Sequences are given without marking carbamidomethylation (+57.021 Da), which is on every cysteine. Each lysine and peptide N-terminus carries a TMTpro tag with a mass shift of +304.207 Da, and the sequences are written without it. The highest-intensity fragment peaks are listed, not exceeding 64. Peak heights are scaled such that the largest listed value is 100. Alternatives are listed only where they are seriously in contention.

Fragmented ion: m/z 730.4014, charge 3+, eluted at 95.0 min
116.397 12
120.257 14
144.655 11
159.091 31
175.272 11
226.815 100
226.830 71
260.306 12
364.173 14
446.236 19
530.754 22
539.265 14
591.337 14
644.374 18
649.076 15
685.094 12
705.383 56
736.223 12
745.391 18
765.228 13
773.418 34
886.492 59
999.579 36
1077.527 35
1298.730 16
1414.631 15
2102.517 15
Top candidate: TQGNWGELILENILER (99%)
PTMs: only the fixed ones | Monoisotopic mass: 2188.1813 Da | Precursor mass error: +0.5 ppm | Explained intensity: 43% | Cleavages seen: 8 of 15 | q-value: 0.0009 | Protein match: DNA recombination protein rmuC (Bd0545, Q6MQC9) | Protein positions: 169-184 | Measured neutral mass: 2188.182 Da | Order not shown by the fragments: T1-G3, G6-E7, N12-R16
Fragment matches: imm(W) at 159.091 | b3 at 591.337 | y5 at 644.374 | b4 at 705.383 | y6 at 773.418 | y7 at 886.492 | y8 at 999.579 | b7 at 1077.527 | y11 at 1298.730

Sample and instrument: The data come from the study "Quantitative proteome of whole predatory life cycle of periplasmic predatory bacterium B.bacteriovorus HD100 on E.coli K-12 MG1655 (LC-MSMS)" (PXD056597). Species: Bdellovibrio bacteriovorus HD100. The sample: strain: HD100 and K-12 MG1655; material: cell pellet; genotype: wild type; medium: Ca/HEPES buffer. For digestion, trypsin was used. Analysis was carried out on Orbitrap Fusion Lumos.